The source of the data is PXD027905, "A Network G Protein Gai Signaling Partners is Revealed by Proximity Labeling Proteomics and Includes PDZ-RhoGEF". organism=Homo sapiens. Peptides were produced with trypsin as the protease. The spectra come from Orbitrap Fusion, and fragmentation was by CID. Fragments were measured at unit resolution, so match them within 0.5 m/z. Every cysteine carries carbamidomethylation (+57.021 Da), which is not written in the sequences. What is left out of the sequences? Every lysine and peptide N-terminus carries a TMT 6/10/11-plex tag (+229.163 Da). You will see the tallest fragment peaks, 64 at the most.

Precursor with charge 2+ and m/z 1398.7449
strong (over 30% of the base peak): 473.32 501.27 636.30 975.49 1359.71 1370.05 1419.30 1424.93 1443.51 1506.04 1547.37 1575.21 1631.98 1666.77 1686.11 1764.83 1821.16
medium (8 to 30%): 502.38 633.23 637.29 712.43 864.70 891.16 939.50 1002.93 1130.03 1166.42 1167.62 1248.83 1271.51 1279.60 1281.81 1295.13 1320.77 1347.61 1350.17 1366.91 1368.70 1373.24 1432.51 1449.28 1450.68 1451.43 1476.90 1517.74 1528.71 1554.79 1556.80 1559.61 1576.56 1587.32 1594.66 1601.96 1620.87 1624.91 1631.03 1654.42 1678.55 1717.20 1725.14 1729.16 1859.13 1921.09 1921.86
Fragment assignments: y3 +YPK at 636.30, y10 at 1517.74, y11 +L at 1631.03, y13 +NN at 1859.13, b3 +GVD at 501.27, b5 +PN at 712.43, b9 at 1166.42, b10 +L at 1279.60, y6-H2O at 975.49, y2 or a3 at 473.32, b3 M+1 at 502.38, y3 M+1 at 637.29
Leading candidate: GVDPNLINNLETFFELDYPK
Estimated confidence: fairly high, 90%
Chemical formula: C124[13C]8H200N26[15N]2O38 | Mass error: -1.2 ppm | Intensity explained: 22% | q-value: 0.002 | Protein match: Ceramide glucosyltransferase (UGCG, Q16739) | Residues: 61-80 | Protein's organism: Homo sapiens | Measured neutral mass: 2795.475 Da | Order not fixed by the main ion series: G1-D3, P4-N5, E11-D17, Y18-K20